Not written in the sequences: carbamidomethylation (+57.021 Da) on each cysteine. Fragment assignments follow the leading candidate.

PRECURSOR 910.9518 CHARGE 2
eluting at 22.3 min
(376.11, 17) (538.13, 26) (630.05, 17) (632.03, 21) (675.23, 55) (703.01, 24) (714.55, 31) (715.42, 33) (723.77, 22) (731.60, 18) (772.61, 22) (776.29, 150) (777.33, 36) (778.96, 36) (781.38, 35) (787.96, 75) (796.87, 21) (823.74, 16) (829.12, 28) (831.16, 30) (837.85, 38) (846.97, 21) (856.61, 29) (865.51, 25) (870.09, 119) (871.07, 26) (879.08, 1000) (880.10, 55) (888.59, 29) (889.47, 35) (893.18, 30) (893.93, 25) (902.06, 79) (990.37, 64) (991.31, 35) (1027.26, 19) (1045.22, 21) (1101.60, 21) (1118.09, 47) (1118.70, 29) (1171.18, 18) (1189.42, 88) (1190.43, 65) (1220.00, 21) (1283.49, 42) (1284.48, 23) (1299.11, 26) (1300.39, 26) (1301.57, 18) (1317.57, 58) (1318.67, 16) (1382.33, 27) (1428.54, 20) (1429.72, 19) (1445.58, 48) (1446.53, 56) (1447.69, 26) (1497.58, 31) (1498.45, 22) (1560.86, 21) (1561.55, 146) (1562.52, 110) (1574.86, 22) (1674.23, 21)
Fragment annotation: 538.13 (y4+) | 776.29 (y6+) | 889.47 (y7+) | 990.37 (y8+) | 1189.42 (y10+) | 1317.57 (y11+) | 1445.58 (y12+) | 787.96 (y13++) | 376.11 (b3+) | 632.03 (b5+) | 831.16 (b7+) | 1283.49 (b11+) | 1446.53 (b12+) | 1561.55 (b13+) | 777.33 (y6+ isotope) | 991.31 (y8+ isotope) | 1190.43 (y10+ isotope) | 1284.48 (b11+ isotope) | 1318.67 (y11+ isotope) | 1447.69 (b12+ isotope) | 1562.52 (b13+ isotope)
Likeliest peptide: M(ox)VEQQAQTITHYDLK
How sure: very high, 99%
Elemental formula: C78H125N21O27S | Calculated monoisotopic mass: 1819.8774 Da | Intensity explained: 34% | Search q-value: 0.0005 | Protein: ATP-dependent Clp protease ATP-binding subunit ClpC (C8U37_12244, A0A2T5IC84) | Species: Trichococcus patagoniensis | Precursor neutral mass: 1819.889 Da

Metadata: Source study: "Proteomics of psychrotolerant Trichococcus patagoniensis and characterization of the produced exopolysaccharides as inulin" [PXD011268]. This one is from Trichococcus patagoniensis. Sample conditions: strain: DSM 18806T; material: cells; treatment: growth at 30 °C; extract: French press lysate, in-gel tryptic digest; fraction: gel slice a. Digestion was done with trypsin. Instrument used: LTQ Orbitrap. Fragmentation used: CID. Fragment m/z values are accurate only to about 0.5.